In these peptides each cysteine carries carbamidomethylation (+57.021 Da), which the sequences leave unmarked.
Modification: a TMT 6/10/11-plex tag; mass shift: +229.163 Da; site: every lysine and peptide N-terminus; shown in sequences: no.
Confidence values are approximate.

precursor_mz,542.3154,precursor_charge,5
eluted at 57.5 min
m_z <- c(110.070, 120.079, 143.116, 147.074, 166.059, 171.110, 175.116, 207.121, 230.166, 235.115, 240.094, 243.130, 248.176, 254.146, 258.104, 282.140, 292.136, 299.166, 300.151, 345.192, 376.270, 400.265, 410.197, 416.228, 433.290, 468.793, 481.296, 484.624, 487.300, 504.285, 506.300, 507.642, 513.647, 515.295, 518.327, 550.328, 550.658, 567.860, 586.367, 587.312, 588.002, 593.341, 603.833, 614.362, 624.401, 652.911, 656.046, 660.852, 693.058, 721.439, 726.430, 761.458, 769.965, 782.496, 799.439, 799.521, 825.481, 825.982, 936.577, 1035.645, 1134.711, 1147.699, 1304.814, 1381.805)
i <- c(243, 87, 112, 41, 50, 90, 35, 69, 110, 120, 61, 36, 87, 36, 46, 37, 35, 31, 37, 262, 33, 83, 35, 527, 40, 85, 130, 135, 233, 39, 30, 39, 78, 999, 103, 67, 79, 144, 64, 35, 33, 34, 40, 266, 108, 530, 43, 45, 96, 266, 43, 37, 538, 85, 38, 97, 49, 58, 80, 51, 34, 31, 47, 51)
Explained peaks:
- y1 +K, 376.270
- y2 +G, 433.290
- y5 +PLR, 799.521
- y5^2, 400.265
- y6 +H, 936.577
- y6^2, 468.793
- y7 +V, 1035.645
- y7^2, 518.327
- y8 +V, 1134.711
- y8^2, 567.860
- y9^2 +L, 624.401
- y10 +G, 1304.814
- y10^2, 652.911
- y11^2 +H, 721.439
- y11^3, 481.296
- y12^2 +P, 769.965
- y12^3, 513.647
- y16^3, 656.046
- b1 +N[Deamidated], 345.192
- b2 +A, 416.228
- b3 +V, 515.295
- b4 +V, 614.362
- b6 +QG, 799.439
- y5-NH3, 782.496
- y12-NH3^2, 761.458
- y13-NH3^2, 825.481
- a3, 487.300
- a4, 586.367
- int. AV-CO, 143.116
- int. AV, 171.110
- int. PH-CO, 207.121
- int. PH, 235.115
- int. EQ-H2O, 240.094
- int. LE, 243.130
- int. EQ, 258.104
- int. GLE-H2O, 282.140
- int. PHG, 292.136
- int. QGL, 299.166
- int. GLE, 300.151
- int. PHGLV, 504.285
- immonium H, 110.070
- whole tag, 230.166
- y13-NH3^2 M+1, 825.982
Rank 1: N[Deamidated]AVVQGLEQPHGLVVHPLRGK
ID confidence: very high
Not ruled out: nothing close
Modifications: deamidation on N1
Molecular formula: C116[13C]8H205N33[15N]2O32
Precursor mass error: -10.8 ppm
Intensity explained: 85%
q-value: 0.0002
Source protein: Prolow-density lipoprotein receptor-related protein 1 (Lrp1, Q91ZX7)
Precursor neutral mass: 2706.541 Da
Residues the ladder does not order: L7-Q9, P17-R19

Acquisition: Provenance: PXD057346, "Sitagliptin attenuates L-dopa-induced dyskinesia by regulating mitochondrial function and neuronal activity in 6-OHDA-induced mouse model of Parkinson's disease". The sample was sourced from Mus musculus. Sample details: run type: fraction series; material: striatum; mixed conditions: vehicle + L-dopa and sitagliptin + L-dopa; fraction: fraction 09. Protease for the digest: trypsin. Fragmentation: HCD; instrument: Orbitrap Exploris 240.